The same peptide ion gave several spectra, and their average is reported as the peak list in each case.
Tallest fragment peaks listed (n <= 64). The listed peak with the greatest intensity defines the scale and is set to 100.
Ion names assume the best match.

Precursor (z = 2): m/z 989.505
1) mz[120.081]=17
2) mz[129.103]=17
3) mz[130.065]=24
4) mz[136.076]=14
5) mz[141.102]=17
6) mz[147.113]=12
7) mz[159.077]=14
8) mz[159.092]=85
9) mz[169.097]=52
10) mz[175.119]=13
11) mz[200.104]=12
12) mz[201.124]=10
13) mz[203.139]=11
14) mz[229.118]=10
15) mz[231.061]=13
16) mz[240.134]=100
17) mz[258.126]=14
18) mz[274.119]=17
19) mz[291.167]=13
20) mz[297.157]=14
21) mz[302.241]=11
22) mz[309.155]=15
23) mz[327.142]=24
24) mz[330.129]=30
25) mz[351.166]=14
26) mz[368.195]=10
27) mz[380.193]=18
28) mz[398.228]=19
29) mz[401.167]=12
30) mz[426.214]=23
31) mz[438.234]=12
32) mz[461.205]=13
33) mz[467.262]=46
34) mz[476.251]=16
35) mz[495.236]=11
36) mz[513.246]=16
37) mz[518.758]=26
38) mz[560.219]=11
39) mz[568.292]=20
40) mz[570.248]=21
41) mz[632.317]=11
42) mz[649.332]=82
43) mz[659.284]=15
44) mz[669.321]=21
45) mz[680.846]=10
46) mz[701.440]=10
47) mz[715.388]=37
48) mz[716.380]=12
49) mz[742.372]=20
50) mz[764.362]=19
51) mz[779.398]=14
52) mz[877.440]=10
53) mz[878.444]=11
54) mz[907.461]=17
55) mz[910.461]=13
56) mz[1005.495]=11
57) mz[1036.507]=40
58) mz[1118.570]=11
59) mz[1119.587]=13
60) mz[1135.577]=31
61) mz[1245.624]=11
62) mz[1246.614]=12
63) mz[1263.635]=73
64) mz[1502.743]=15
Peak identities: 203.139 = y2 +AL | 476.251 = y4 +WS | 467.262 = b4 | 779.398 = b8 | 907.461 = b9 +Q | 1036.507 = b10 +E | 1135.577 = b11 +V | 1263.635 = b12 +Q | 1245.624 = b12-H2O | 1246.614 = b12-NH3 | 240.134 = int. PAA | 297.157 = int. QPA | 368.195 = int. QPAA | 426.214 = int. PAAW | 513.246 = int. PAAWS | 570.248 = int. PGSAQE | 159.092 = imm W
First choice: LPQQPGSAQEVQPAAWSAL
How sure: good, 90%
Modified residues: none | Chemical formula: C88H136N24O28 | Calculated mass: 1976.9956 Da | Species: Escherichia coli

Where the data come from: Derived from Escherichia coli. Fragmentation = HCD.